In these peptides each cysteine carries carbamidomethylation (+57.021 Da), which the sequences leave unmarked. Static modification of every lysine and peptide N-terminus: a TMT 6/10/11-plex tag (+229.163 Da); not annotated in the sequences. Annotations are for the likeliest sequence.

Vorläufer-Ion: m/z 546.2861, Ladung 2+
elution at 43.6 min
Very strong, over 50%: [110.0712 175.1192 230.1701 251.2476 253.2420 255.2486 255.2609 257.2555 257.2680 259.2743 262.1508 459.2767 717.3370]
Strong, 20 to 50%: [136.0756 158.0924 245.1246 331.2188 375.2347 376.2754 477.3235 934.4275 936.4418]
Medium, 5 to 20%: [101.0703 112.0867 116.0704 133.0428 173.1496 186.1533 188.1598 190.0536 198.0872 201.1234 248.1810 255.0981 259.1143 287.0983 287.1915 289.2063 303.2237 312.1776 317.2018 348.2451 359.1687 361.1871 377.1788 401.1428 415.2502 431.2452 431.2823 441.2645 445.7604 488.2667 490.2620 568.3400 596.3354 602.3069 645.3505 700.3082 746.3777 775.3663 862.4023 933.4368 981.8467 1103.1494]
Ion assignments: 175.1192: y1, 262.1508: y2, 375.2347: y3, 490.2620: y4, 775.3663: y8, 317.2018: b1, 431.2452: b3, 488.2667: b4, 602.3069: b5, 717.3370: b6, 158.0924: y1-NH3, 245.1246: y2-NH3, 700.3082: b6-NH3, 289.2063: a1, 287.0983: internal-GND, 112.0867: Imm-R-NH3, 230.1701: intact tag
First choice: SGGGNDLSR
Probability: 0.99
Other possibilities: none
Theoretical neutral mass: 1090.5570 Da; Precursor error: +0.6 ppm; Backbone bonds with an ion: 7 of 8; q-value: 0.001; Stretches of unproven order: none

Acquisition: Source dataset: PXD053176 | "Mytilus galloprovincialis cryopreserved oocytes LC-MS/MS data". In terms of species, the sample is from Mytilus galloprovincialis. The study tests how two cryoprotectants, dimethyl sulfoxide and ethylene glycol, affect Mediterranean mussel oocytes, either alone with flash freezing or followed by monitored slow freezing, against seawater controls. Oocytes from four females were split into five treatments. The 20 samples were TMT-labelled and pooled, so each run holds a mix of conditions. Recorded for this sample: material: oocytes; multiplexed conditions: seawater control, DMSO 1.5 M, ethylene glycol 1.5 M, each cryoprotectant with flash freezing or monitored slow freezing; fraction: 1. Proteins were subjected to digestion with trypsin. The instrument was LTQ Orbitrap Elite.